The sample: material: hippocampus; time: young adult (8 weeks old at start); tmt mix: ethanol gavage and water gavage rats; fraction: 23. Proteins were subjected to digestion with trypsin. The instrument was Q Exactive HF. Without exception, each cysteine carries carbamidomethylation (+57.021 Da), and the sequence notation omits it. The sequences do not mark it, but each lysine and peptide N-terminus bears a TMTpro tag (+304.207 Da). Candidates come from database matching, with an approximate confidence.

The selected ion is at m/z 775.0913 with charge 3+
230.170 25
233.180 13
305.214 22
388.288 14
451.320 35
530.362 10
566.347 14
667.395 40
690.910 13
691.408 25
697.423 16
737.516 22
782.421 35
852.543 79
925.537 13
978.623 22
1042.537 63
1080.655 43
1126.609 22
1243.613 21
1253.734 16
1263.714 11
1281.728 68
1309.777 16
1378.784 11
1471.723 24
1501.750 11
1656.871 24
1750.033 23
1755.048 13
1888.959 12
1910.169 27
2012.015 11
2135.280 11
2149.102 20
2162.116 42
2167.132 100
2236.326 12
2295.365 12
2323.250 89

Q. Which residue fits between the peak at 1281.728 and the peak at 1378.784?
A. The observed gap, 97.056, agrees with the residue mass of proline (P), 97.053.

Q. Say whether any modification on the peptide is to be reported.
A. Yes, it has deamidation on N2.

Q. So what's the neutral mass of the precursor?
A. The value is 2322.252 Da, the product of (m/z − 1.00728) and 3.

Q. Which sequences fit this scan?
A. KN[Deamidated]IDSNPYDTDK [very strong]

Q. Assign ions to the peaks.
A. {"prec": 2323.250, "b2": 852.543, "b6": 1281.728, "y6": 1042.537, "b4": 1080.655, "y3": 667.395, "y4": 782.421, "y1": 451.320, "b9": 1656.871, "y10": 1471.723, "whole tag": 305.214, "b1": 737.516, "y8": 1243.613, "a6": 1253.734, "y2": 566.347, "b6-H2O": 1263.714, "b7": 1378.784}

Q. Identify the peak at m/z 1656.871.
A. At m/z 1656.871: b9, corresponding to the first 9 residues (KNIDSNPYD), charge 1+.